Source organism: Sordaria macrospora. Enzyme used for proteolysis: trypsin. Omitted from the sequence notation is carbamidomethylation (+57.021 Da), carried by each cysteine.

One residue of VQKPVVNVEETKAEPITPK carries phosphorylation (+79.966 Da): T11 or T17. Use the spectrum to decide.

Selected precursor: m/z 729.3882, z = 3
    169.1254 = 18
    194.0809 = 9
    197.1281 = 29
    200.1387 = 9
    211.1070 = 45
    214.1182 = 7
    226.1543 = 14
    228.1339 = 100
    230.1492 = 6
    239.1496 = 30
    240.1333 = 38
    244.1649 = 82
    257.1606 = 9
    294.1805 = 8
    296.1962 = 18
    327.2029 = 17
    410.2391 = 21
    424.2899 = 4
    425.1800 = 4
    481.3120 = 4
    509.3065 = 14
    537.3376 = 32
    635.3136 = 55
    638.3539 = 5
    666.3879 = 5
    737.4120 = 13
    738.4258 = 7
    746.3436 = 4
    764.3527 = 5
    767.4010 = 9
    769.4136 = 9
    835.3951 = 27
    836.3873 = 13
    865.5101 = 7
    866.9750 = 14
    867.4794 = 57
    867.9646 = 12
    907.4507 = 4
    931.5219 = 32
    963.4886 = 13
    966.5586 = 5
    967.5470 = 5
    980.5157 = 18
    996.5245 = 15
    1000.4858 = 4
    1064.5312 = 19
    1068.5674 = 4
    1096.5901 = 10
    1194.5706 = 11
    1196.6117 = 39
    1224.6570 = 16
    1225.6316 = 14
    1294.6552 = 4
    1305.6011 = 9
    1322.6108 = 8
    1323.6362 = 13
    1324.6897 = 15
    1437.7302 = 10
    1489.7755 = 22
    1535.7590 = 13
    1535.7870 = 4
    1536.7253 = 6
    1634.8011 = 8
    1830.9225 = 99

Site assignment: T17 (VQKPVVNVEETKAEPIT[Phospho]PK). The observation of y5 at 635.3136, y6 at 764.3527 and y7 at 835.3951 is consistent with T17 and inconsistent with T11.

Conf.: 0.99
Annotation:
197.13	internal PV
200.14	a2
211.11	b2-NH3
214.12	internal VN
226.15	y2-H2O
228.13	b2
230.15	internal TK
244.16	y2
257.16	internal QK
296.20	internal PVV
327.20	y3-H3PO4
410.24	internal PVVN
424.29	internal KPVV
425.18	y3
509.31	internal PVVNV
537.34	y5-H3PO4
635.31	y5
638.35	internal PVVNVE
666.39	y6-H3PO4
737.41	y7-H3PO4
746.34	y6-H2O
764.35	y6
835.40	y7
865.51	y8-H3PO4
866.98	y16-H3PO4^2+
907.45	y16-NH3^2+
963.49	y8
966.56	y9-H3PO4
1064.53	y9
1224.66	y11-H3PO4
1305.60	y11-NH3
1322.61	y11
1634.80	y14
1830.92	y16